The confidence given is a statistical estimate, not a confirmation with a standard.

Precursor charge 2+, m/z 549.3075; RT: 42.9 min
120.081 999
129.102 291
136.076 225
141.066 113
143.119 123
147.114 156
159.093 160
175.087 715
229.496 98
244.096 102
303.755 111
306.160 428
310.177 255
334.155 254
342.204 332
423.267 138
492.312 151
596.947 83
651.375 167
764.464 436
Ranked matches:
1. FWLLDIYK - 99%
PTMs: none
Monoisotopic mass: 1096.5957 Da
Error: +4.3 ppm
Matched intensity: 72%
Bond coverage: 5 of 7
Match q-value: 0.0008
Neutral mass: 1096.600 Da
Order not fixed by the main ion series: F1-W2, L4-D5
Ions assigned: 147.114 -> y1 | 310.177 -> y2 | 423.267 -> y3 | 651.375 -> y5 | 764.464 -> y6 | 334.155 -> b2 | 129.102 -> y1-H2O | 306.160 -> a2 | 342.204 -> LLD internal | 120.081 -> imm F | 136.076 -> imm Y | 159.093 -> imm W

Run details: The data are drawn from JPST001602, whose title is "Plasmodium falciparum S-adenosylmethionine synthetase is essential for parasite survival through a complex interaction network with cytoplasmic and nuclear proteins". Sample details: organism: Plasmodium falciparum; strain: NF54; extract: streptavidin pull-down of biotinylated proteins; method: nanoLC-MS/MS Orbitrap Exploris 480 DDA positive mode. Digestion was done with trypsin. Fragmentation | HCD.